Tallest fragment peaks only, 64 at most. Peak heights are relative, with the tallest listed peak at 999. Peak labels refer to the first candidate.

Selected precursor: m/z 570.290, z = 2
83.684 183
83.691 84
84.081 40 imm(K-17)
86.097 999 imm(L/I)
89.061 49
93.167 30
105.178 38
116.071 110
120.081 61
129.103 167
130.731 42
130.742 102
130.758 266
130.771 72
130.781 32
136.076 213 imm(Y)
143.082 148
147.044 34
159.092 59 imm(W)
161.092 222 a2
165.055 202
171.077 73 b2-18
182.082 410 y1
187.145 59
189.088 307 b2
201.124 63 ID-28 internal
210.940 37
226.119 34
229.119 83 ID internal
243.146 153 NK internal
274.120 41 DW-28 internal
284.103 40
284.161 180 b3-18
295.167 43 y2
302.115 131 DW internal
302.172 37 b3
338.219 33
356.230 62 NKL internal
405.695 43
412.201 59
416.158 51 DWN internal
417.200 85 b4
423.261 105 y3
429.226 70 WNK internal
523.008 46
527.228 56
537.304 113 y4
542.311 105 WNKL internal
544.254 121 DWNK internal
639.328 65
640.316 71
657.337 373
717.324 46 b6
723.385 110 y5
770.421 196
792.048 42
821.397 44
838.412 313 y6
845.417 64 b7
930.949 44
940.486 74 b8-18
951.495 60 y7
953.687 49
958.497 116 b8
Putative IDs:
  STIDWNKLY [0.99]
Modified residues: none | Formula: C53H78N12O16 | Calculated mass: 1138.5659 Da | Share of listed intensity explained: 61% | Bond coverage: 7 of 8 | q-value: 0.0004 | Residues whose order the peaks leave open: S1-T2

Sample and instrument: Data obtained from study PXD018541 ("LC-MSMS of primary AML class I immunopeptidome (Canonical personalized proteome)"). The specimen is from Homo sapiens. Prep note: protease digestion skipped. For these measurements the instrument was Q Exactive HF.